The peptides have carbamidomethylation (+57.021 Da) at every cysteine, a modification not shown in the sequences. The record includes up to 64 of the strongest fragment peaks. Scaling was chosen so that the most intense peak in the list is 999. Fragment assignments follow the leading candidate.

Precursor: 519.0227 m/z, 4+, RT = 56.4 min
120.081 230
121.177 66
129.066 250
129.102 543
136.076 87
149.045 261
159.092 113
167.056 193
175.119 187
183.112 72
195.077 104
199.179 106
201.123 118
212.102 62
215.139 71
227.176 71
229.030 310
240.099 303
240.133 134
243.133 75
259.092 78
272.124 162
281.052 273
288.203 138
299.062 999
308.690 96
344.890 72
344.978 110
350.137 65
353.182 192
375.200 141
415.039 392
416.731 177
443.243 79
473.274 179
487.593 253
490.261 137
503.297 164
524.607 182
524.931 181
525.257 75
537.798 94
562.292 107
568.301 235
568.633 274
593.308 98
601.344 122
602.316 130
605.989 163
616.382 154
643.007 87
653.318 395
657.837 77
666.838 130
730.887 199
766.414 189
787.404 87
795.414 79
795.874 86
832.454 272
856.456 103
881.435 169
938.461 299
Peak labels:
y1+ +R 175.119
y3+ +AE 375.200
y4+ +K 503.297
y5+ +L 616.382
y5++ 308.690
y7+ +SE 832.454
y7++ 416.731
y8++ +I 473.274
y9++ +E 537.798
y10++ +E 602.316
y11++ +E 666.838
y12++ +K 730.887
y12+++ 487.593
y13++ +E 795.414
y14+++ +L 568.301
y15+++ +L 605.989
y10-H2O++ 593.308
y11-H2O++ 657.837
b2-H2O+ 240.099
b3-H2O+ 353.182
y14+++ isotope 568.633
Shortlist:
1. EQLLEKEEEISELKAER 0.99
Modifications: none
Elemental formula: C88H149N23O34
Calculated mass: 2072.0637 Da
Precursor mass error: -1.0 ppm
Share of listed intensity explained: 33%
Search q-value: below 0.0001
Source protein: Liprin-alpha-2 (PPFIA2, O75334)
Residues: 115-131
Taxon: Homo sapiens
Observed mass: 2072.062 Da
Stretches of unproven order: E1-Q2, S11-E12, A15-E16

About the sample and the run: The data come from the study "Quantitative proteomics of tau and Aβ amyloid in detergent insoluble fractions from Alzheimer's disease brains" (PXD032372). The sample analysed here came from Homo sapiens. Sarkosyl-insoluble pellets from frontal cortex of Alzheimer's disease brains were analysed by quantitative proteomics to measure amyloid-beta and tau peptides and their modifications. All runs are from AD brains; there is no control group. Sample details: material: frontal cortex; clinical group: Alzheimer's disease. Protease: trypsin. Peptides were fragmented with HCD and the spectra were recorded on Orbitrap Eclipse.